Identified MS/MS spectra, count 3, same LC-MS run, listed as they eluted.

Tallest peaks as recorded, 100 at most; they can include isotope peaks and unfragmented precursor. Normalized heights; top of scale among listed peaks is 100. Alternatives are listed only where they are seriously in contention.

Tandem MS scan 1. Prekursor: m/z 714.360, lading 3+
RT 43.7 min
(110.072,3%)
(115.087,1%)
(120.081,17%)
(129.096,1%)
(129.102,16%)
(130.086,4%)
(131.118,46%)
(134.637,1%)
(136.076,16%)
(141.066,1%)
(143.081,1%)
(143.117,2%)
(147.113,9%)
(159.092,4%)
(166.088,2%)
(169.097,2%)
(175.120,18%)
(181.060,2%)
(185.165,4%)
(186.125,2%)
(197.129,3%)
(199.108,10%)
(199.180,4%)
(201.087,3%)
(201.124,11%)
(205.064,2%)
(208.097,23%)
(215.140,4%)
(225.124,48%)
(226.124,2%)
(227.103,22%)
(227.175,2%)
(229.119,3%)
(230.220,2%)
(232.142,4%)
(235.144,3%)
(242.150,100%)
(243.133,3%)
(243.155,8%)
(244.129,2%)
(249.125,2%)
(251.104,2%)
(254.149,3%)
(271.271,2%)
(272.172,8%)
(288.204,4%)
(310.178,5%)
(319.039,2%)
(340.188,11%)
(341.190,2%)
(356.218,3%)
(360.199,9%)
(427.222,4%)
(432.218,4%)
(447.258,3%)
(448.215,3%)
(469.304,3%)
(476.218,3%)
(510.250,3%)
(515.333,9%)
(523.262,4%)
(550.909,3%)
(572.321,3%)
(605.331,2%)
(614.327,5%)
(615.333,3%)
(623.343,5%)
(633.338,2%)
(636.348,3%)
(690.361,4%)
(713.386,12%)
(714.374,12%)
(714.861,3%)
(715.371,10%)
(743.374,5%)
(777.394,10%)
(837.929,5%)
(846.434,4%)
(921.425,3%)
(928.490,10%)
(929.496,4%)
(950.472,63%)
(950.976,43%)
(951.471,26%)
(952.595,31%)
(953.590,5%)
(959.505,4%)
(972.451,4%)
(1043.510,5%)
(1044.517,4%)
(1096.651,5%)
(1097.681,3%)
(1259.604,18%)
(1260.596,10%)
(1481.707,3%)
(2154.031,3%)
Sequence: LQPELSTISEDGKEYYLR (confidence 90%)
Mods: none | Calculated monoisotopic mass: 2140.0688 Da | Observed mass: 2140.058 Da | Residues the ladder does not order: L1-Q2, P3-I8, S9-E10, G12-K13
Explained peaks: Y immonium 136.076; y(1) 175.120; internal-GK 186.125; internal-TI-H2O 197.129; internal-PE-CO 199.108; internal-LS 201.124; internal-TI 215.140; b(2)-NH3 225.124; b(2)-NH3 isotope 226.124; internal-PE 227.103; b(2) 242.150; internal-EL 243.133; b(2) isotope 243.155; y(2) 288.204; internal-PEL 340.188; internal-PEL isotope 341.190; internal-PELS 427.222; y(4) 614.327; y(4) isotope 615.333; y(5) 743.374; y(7) 928.490; y(7) isotope 929.496; y(16)++ 950.472; y(16)++ isotope 950.976; y(16)++ 2nd isotope 951.471; y(8) 1043.510; y(8) isotope 1044.517; y(10) 1259.604

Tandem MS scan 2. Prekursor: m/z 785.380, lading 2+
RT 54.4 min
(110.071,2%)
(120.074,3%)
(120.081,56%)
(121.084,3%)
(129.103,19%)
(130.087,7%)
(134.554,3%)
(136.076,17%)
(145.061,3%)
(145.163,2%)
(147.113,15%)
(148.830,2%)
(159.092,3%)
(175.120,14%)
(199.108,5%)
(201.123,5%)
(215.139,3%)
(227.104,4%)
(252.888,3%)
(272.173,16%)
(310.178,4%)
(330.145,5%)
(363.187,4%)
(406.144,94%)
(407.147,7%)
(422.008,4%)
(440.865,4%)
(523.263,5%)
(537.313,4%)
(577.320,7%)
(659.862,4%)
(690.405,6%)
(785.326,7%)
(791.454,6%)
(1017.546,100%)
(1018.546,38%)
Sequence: [-17.0265]-QYMFPETLTISEK (confidence 99%)
Mods: cyclisation to pyroglutamate on the N-terminus | Calculated monoisotopic mass: 1568.7432 Da | Observed mass: 1568.745 Da | Residues the ladder does not order: Q1-M3, P5-E6, T9-I10, S11-E12
Explained peaks: F immonium 120.081; F immonium isotope 121.084; y(1)-H2O 129.103; y(1)-NH3 130.087; Y immonium 136.076; y(1) 147.113; internal-PE-CO 199.108; internal-IS 201.123; internal-TL 215.139; internal-PE 227.104; y(3) 363.187; b(3) 406.144; b(3) isotope 407.147; y(5) 577.320; y(6) 690.405; y(7) 791.454; y(9) 1017.546; y(9) isotope 1018.546

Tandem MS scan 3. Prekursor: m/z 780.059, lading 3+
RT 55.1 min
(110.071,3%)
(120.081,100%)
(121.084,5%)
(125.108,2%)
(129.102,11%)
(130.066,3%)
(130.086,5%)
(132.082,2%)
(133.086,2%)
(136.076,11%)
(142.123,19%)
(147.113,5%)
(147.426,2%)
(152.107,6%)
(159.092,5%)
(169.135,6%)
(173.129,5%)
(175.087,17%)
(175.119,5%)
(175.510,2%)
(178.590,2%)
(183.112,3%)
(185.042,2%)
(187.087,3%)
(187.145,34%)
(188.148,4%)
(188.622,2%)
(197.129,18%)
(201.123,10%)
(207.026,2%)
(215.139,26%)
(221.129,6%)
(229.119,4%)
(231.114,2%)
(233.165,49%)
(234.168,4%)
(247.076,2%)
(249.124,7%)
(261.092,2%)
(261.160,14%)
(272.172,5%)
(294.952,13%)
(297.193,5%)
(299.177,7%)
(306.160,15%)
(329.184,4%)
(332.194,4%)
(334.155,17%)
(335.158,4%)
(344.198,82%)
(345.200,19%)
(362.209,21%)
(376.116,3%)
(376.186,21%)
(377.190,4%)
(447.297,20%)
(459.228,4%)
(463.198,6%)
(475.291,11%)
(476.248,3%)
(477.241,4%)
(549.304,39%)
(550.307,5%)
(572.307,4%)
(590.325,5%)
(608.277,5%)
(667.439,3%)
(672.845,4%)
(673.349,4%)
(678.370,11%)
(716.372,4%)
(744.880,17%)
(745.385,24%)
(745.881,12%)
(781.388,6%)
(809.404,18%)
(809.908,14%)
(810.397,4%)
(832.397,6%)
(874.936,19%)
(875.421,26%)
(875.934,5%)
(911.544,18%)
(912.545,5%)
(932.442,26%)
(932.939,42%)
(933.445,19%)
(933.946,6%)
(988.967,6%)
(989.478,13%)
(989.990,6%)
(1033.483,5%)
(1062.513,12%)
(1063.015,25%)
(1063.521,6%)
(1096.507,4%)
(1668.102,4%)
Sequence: LTFIDMEGSGFGGDLEALRGPR (confidence 99%)
Mods: none | Calculated monoisotopic mass: 2337.1423 Da | Observed mass: 2337.155 Da | Residues the ladder does not order: L1-T2, S9-D14, L15-G20
Explained peaks: F immonium 120.081; F immonium isotope 121.084; y(1) 175.119; a(2) 187.145; a(2) isotope 188.148; b(2)-H2O 197.129; internal-ID-CO 201.123; b(2) 215.139; internal-TF-CO 221.129; internal-ID 229.119; internal-TF-H2O 231.114; internal-FI-CO 233.165; internal-FI-CO isotope 234.168; internal-DM 247.076; internal-TF 249.124; internal-ME 261.092; internal-FI 261.160; y(2) 272.172; b(3)-H2O 344.198; b(3)-H2O isotope 345.200; b(3) 362.209; internal-DME 376.116; internal-FID 376.186; internal-FID isotope 377.190; a(4) 447.297; b(4) 475.291; b(5)-H2O 572.307; b(5) 590.325; y(14)++ 716.372; y(15)++ 744.880; y(15)++ isotope 745.385; y(15)++ 2nd isotope 745.881; y(16)++ 809.404; y(16)++ isotope 809.908; b(7)-H2O 832.397; y(17)++ 874.936; y(8) 911.544; y(8) isotope 912.545; y(18)++ 932.442; y(18)++ isotope 932.939; y(18)++ 2nd isotope 933.445; y(18)++ 3rd isotope 933.946; y(19)++ 988.967; y(20)++ 1062.513; y(20)++ isotope 1063.015; y(20)++ 2nd isotope 1063.521

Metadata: Species: Homo sapiens. Protease used: trypsin. Note that fragmentation was by HCD.